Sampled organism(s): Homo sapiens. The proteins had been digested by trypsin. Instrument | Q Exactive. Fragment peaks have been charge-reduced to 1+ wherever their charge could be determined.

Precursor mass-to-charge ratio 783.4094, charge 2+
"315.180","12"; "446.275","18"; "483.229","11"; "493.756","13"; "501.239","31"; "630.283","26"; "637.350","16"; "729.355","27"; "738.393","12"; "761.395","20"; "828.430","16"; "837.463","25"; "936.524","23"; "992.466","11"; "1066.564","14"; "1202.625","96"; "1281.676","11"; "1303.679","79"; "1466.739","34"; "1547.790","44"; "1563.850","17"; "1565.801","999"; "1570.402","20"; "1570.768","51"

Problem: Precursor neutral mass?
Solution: Evaluating 2 × (m/z − 1.00728) gives 1564.804 Da.

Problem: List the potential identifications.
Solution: VYTHEVVTLWYR
Probability: 0.99
Also possible: nothing close

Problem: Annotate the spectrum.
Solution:
637.350	y4
738.393	y5
837.463	y6
936.524	y7
1202.625	y9
1303.679	y10
1466.739	y11
501.239	b4
630.283	b5
729.355	b6
828.430	b7
483.229	b4-H2O
1565.801	prec

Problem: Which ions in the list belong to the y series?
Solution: y4, y5, y6, y7, y9, y10 and y11.